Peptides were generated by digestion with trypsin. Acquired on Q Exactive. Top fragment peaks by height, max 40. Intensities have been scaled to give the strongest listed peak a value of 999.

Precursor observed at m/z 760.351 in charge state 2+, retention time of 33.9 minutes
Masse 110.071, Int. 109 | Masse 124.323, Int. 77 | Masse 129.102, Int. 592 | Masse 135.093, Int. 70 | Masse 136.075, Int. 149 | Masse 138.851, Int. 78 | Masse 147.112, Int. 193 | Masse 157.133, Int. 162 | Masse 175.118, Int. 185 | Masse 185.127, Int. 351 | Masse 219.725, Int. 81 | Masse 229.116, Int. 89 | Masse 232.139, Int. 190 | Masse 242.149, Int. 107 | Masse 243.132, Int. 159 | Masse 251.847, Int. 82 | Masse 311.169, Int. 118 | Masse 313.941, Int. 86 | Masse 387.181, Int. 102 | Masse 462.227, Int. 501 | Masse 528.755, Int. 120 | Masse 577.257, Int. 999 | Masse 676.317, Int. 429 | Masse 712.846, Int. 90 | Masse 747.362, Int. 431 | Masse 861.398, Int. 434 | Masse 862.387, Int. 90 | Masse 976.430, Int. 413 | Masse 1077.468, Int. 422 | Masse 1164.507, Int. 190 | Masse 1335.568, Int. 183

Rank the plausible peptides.
#1 LAGNSTDNAVDTEGR (0.99)

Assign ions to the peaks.
157.133 → a2
175.118 → y1
185.127 → b2
232.139 → y2
242.149 → b3
462.227 → y4
577.257 → y5
676.317 → y6
747.362 → y7
861.398 → y8
976.430 → y9
1077.468 → y10
1164.507 → y11
1335.568 → y13

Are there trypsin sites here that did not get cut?
No.

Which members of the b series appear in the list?
b2 and b3.

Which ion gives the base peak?
Ion: y5. m/z: 577.257. Corresponds to the last 5 residues (DTEGR), charge 1+.

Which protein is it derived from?
BRO1 domain-containing protein BROX homolog,BRO1 domain-containing protein BROX (MEDL_49496, A0A8S3TZZ9), residues 136 to 150.